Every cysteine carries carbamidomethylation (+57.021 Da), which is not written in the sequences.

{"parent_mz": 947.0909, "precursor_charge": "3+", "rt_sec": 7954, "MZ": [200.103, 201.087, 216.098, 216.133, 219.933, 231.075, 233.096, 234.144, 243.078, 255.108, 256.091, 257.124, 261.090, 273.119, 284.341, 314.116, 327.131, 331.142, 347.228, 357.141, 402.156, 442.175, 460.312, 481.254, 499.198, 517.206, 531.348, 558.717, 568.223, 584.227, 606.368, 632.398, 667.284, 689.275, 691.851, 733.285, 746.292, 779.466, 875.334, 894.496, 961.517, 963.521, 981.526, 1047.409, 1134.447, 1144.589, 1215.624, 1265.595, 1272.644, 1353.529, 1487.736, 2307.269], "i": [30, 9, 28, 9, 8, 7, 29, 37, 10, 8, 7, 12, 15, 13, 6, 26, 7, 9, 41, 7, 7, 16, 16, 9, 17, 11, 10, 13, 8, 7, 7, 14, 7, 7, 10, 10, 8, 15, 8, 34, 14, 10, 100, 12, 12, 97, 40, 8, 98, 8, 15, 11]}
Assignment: EMAQGSESSGTSAESQGAYSDFTALLSK (99%)
Modifications: none
Elemental formula: C117H183N31O49S
Calculated monoisotopic mass: 2838.2502 Da
Precursor mass error: +0.2 ppm
Backbone bonds with an ion: 15 of 27
From protein: WD repeat and coiled-coil-containing protein (Wdcp, Q6NV72)
Residues: 422-449
Organism: Mus musculus
Precursor neutral mass: 2838.251 Da
Order taken from the database: E1-M2, A3-G5, S6-E7, S8-E14, S15-Q16, S27-K28
Matched peaks: 981.526 -> y9, 1272.644 -> y12, 1144.589 -> y10, 347.228 -> y3, 1215.624 -> y11, 234.144 -> y2, 894.496 -> y8, 200.103 -> int. AQ, 233.096 -> a2, 216.098 -> int. SQ, 314.116 -> b3-H2O, 499.198 -> b5-H2O, 442.175 -> b4-H2O, 460.312 -> y4, 1487.736 -> y14, 779.466 -> y7, 261.090 -> b2, 632.398 -> y6, 273.119 -> int. QGS, 1047.409 -> b11-H2O, 1134.447 -> b12-H2O, 257.124 -> int. AQG, 517.206 -> b5, 531.348 -> y5, 733.285 -> b7, 963.521 -> y9-H2O, 243.078 -> b2-H2O, 691.851 -> y13-H2O²⁺, 216.133 -> y2-H2O, 331.142 -> int. MAQ, 201.087 -> int. AE, 255.108 -> int. QGS-H2O

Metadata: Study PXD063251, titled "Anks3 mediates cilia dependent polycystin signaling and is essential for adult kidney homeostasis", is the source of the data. Species: Mus musculus. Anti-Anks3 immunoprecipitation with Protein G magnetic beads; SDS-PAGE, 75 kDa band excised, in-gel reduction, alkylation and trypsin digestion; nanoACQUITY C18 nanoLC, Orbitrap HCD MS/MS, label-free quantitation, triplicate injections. Experimental condition: strain: Pkd1 flox/flox; Pax8rtTA; TetOCre; material: primary kidney cell culture; extract: anti-Anks3 immunoprecipitate, 75 kDa gel band. Proteins were proteolysed with trypsin. Spectra were acquired on Q Exactive Plus.